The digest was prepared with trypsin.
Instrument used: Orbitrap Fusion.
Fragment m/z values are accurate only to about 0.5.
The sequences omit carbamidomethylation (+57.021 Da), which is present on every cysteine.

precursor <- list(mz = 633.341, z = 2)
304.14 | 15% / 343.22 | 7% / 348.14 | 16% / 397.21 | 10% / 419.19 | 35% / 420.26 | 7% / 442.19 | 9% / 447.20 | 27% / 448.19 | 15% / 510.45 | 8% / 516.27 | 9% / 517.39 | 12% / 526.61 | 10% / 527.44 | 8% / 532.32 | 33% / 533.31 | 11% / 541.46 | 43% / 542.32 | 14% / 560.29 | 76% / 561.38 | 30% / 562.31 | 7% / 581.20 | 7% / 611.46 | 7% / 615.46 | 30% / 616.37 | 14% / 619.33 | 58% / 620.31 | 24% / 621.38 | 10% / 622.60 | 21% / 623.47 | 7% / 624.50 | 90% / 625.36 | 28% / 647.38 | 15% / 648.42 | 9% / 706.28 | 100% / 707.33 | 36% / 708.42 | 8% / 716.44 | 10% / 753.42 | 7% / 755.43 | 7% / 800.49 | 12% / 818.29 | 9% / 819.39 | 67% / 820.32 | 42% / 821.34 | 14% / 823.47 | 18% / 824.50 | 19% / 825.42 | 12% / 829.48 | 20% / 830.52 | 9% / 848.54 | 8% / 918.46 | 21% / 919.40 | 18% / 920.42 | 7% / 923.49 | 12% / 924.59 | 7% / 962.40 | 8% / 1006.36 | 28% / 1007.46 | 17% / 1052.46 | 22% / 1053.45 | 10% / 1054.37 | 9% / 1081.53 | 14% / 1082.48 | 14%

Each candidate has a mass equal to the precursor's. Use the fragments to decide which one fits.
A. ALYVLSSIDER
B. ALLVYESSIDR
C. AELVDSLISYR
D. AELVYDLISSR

Answer: A
The b and y ion matches total 14 for A, 5 for B, 2 for C and 1 for D.

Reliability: 0.99
Assignments:
y2 304.14
y3 419.19
y4 532.32
y5 619.33
y6 706.28
y7 819.39
y8 918.46
y9 1081.53
y9^2 541.46
b3 348.14
b4 447.20
b5 560.29
b6 647.38
b9 962.40
b7-H2O 716.44
b8-H2O 829.48
precursor-H2O^2 624.50
y3 iso1 420.26
y4 iso1 533.31
b5 iso1 561.38
y5 iso1 620.31
y6 iso1 707.33
y7 iso1 820.32
b8-H2O iso1 830.52